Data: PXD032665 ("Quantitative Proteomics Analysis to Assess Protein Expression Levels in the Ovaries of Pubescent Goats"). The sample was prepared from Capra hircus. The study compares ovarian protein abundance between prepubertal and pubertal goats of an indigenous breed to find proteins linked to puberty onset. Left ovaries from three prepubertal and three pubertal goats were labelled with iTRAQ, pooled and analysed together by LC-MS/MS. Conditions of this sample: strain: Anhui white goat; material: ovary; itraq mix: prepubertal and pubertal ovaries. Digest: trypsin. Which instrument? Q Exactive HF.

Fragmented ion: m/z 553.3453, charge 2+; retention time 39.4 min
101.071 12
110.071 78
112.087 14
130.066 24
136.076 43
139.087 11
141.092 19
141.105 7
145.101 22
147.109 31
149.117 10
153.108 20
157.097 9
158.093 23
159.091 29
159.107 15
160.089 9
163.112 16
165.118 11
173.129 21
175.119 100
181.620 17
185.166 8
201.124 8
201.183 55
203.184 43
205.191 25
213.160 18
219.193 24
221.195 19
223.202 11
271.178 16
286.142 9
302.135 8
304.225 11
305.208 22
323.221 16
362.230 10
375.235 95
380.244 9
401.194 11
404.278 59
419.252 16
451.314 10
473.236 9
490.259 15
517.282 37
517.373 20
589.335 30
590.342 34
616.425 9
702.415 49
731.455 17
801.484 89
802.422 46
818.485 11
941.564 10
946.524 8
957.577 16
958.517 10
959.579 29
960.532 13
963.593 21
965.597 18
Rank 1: (itraq8)-VLVDSIR (0.99)
Mods: an iTRAQ 8-plex tag on the N-terminus
Elemental formula: C42[13C]7H88N13[15N]O14
Monoisotopic mass: 1104.6810 Da
Explained intensity: 31%
Backbone bonds with an ion: 6 of 6
Precursor neutral mass: 1104.676 Da
Order taken from the database: none
Peaks accounted for: 112.087: Imm-R-NH3; 158.093: y1-NH3; 175.119: y1; 271.178: y2-NH3; 302.135: VDS internal; 375.235: y3; 404.278: b1; 473.236: y4-NH3; 490.259: y4; 517.373: b2; 589.335: y5; 616.425: b3; 702.415: y6; 731.455: b4; 818.485: b5